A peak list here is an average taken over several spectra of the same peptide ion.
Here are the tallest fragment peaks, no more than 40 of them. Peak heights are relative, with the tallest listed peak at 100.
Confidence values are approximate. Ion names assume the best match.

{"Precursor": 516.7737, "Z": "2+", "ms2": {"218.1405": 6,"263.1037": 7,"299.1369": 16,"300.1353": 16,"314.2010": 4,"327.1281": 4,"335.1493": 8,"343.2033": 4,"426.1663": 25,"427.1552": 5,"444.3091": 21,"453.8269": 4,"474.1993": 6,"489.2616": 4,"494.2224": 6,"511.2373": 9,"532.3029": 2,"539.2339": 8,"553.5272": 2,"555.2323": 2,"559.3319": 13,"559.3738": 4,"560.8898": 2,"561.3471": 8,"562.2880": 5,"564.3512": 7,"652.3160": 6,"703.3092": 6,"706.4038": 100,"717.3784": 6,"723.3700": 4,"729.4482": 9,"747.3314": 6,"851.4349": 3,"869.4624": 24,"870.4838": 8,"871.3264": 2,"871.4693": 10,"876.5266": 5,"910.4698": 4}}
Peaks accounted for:
218.1405: y2
299.1369: a2
314.2010: y3-NH3
327.1281: b2
444.3091: y4
474.1993: b3
489.2616: FDLI internal
539.2339: YFDL internal
559.3319: y5
706.4038: y6
851.4349: y7-H2O
869.4624: y7
Best match: YYFDLIAK, 0.99
Formula: C52H73N9O13; Calculated mass: 1031.5328 Da; Intensity explained: 53%; Bond coverage: 5 of 7; Order not shown by the fragments: A7-K8

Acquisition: The material is from Zea mays. For these spectra the fragmentation method was CID.